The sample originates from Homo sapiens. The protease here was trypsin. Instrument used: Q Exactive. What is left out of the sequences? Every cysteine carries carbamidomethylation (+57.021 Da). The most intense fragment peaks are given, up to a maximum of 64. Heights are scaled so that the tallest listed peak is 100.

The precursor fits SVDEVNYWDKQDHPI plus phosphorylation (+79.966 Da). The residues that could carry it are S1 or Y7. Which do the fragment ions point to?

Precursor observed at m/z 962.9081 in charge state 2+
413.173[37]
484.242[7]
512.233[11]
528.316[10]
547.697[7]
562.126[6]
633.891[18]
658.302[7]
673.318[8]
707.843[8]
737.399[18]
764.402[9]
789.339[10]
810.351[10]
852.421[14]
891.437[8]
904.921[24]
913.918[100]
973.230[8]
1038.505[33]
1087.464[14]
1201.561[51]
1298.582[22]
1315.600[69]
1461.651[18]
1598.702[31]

Placement on S1 fits y11^2+ at 707.843, y9 at 1201.561 and y10 at 1315.600; placement on Y7 does not. The peptide is S[+79.9663]VDEVNYWDKQDHPI, with the modification on S1.

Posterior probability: 0.99
Ions assigned:
  413.173 b4-98
  512.233 b5-98
  658.302 y10^2+
  707.843 y11^2+
  737.399 y6
  789.339 b7-98
  852.421 y7
  913.918 precursor-98^2+
  1038.505 y8
  1201.561 y9
  1298.582 y10-17
  1315.600 y10
  1461.651 b12-98
  1598.702 b13-98